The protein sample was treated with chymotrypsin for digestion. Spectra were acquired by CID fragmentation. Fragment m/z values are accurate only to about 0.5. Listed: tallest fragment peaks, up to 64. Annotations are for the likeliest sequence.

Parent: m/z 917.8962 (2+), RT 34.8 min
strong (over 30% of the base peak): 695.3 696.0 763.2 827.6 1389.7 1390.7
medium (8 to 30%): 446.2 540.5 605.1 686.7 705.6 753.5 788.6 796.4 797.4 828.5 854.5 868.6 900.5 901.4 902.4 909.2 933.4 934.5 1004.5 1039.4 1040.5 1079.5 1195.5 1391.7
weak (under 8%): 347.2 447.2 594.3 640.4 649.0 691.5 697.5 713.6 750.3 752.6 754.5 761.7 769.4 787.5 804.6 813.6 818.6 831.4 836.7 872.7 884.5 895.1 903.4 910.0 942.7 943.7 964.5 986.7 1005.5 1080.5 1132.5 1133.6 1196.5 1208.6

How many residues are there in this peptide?
15 residues.

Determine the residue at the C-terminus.
It is tyrosine (Y).

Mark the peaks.
y5 640.4
y6 796.4
y7 933.4
y8 1004.5
y9 1132.5
y11 1389.7
y11++ 695.3
y13++ 788.6
y14++ 868.6
b4 446.2
b7 831.4
b9 1039.4
b10 1195.5
b12++ 705.6
b13++ 763.2
b14++ 827.6
b8-H2O 884.5
precursor-H2O++ 909.2
b4 13C 447.2
y6 13C 797.4
y7 13C 934.5
y8 13C 1005.5
b9 13C 1040.5
y9 13C 1133.6
b10 13C 1196.5
y11 13C 1390.7

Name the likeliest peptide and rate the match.
VC(cam)ADPC(cam)QAHRTLDEY
Probability correct: 0.99
Other contenders: none in contention

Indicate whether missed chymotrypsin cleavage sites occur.
1 skipped, after L12.

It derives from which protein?
Uromodulin (UMOD, P07911), residues 169 to 183.

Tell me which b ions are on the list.
b4, b7, b9, b10, b12, b13 and b14.

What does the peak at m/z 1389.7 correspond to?
Peak m/z 1389.7 -> y11: the last 11 residues (PCQAHRTLDEY), charge 1+.